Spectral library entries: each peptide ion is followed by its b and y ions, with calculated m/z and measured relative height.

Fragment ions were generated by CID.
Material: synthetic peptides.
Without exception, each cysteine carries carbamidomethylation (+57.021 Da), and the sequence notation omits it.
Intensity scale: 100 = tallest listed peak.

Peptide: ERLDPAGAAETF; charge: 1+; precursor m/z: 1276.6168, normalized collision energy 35
[
[399.235, 2] <b3>
[514.262, 100] <b4>
[595.272, 1] <y6>
[611.315, 1] <b5>
[682.352, 2] <b6>
[739.373, 2] <b7>
[763.362, 7] <y8>
[810.410, 1] <b8>
[878.389, 1] <y9>
[881.448, 3] <b9>
[991.473, 1] <y10>
[1010.490, 16] <b10>
[1111.538, 7] <b11>
[1147.574, 19] <y11>
]

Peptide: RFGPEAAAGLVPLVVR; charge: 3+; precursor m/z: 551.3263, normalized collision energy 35
[
[175.119, 1] <y1>
[181.103, 1] <b3^2>
[187.132, 1] <y3^2>
[274.187, 2] <y2>
[292.200, 19] <y5^2>
[294.150, 1] <b5^2>
[304.177, 1] <b2>
[329.669, 1] <b6^2>
[341.734, 6] <y6^2>
[361.198, 1] <b3>
[365.188, 5] <b7^2>
[373.256, 3] <y3>
[398.276, 1] <y7^2>
[400.706, 11] <b8^2>
[426.787, 2] <y8^2>
[429.217, 9] <b9^2>
[462.305, 4] <y9^2>
[485.759, 36] <b10^2>
[486.340, 31] <y4>
[533.343, 4] <y11^2>
[535.293, 100] <b11^2>
[583.393, 100] <y5>
[587.294, 1] <b5>
[640.362, 2] <b13^2>
[646.390, 1] <y13^2>
[658.331, 3] <b6>
[674.901, 1] <y14^2>
[682.461, 22] <y6>
[689.896, 2] <b14^2>
[729.368, 4] <b7>
[739.430, 2] <b15^2>
[748.435, 1] <y15^2>
[795.545, 3] <y7>
[800.405, 3] <b8>
[852.567, 9] <y8>
[857.426, 4] <b9>
[923.604, 1] <y9>
[970.510, 6] <b10>
[994.641, 1] <y10>
[1065.678, 1] <y11>
[1069.579, 5] <b11>
]

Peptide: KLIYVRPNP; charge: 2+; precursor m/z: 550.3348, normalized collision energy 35
[
[230.114, 1] <y2>
[242.137, 11] <y4^2>
[242.186, 11] <b2>
[309.205, 1] <b5^2>
[327.166, 6] <y3>
[355.270, 12] <b3>
[373.203, 4] <y6^2>
[387.255, 3] <b6^2>
[429.745, 4] <y7^2>
[435.782, 1] <b7^2>
[483.267, 20] <y4>
[486.287, 16] <y8^2>
[492.803, 53] <b8^2>
[518.334, 19] <b4>
[582.336, 24] <y5>
[617.402, 8] <b5>
[745.399, 70] <y6>
[773.503, 8] <b6>
[858.483, 100] <y7>
[870.556, 2] <b7>
[971.567, 59] <y8>
[984.599, 25] <b8>
]

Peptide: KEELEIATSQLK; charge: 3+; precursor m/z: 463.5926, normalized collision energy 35
[
[147.113, 2] <y1>
[194.097, 1] <b3^2>
[238.147, 1] <y4^2>
[250.639, 1] <b4^2>
[258.145, 1] <b2>
[260.197, 3] <y2>
[288.671, 8] <y5^2>
[315.161, 21] <b5^2>
[324.190, 15] <y6^2>
[371.703, 66] <b6^2>
[380.732, 13] <y7^2>
[387.187, 2] <b3>
[388.255, 4] <y3>
[407.221, 40] <b7^2>
[445.253, 6] <y8^2>
[457.745, 40] <b8^2>
[475.287, 14] <y4>
[500.271, 11] <b4>
[501.261, 4] <b9^2>
[565.290, 5] <b10^2>
[566.316, 1] <y10^2>
[576.335, 42] <y5>
[621.832, 16] <b11^2>
[629.314, 100] <b5>
[647.372, 17] <y6>
[742.398, 38] <b6>
[760.456, 2] <y7>
[813.435, 5] <b7>
[889.499, 1] <y8>
[914.483, 1] <b8>
[1001.515, 1] <b9>
[1002.583, 1] <y9>
]

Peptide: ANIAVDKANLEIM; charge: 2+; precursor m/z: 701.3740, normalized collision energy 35
[
[263.142, 12] <y2>
[299.171, 5] <b3>
[370.208, 5] <b4>
[392.185, 5] <y3>
[392.222, 5] <b8^2>
[449.243, 1] <b9^2>
[467.239, 1] <y8^2>
[469.277, 9] <b5>
[505.269, 3] <y4>
[516.773, 1] <y9^2>
[570.306, 67] <b11^2>
[584.304, 4] <b6>
[626.848, 100] <b12^2>
[665.855, 1] <y12^2>
[690.349, 1] <y6>
[712.399, 5] <b7>
[783.436, 5] <b8>
[818.444, 3] <y7>
[897.479, 9] <b9>
[933.471, 14] <y8>
[1010.563, 24] <b10>
[1032.539, 8] <y9>
[1103.577, 8] <y10>
[1139.605, 57] <b11>
[1216.661, 1] <y11>
[1252.690, 3] <b12>
]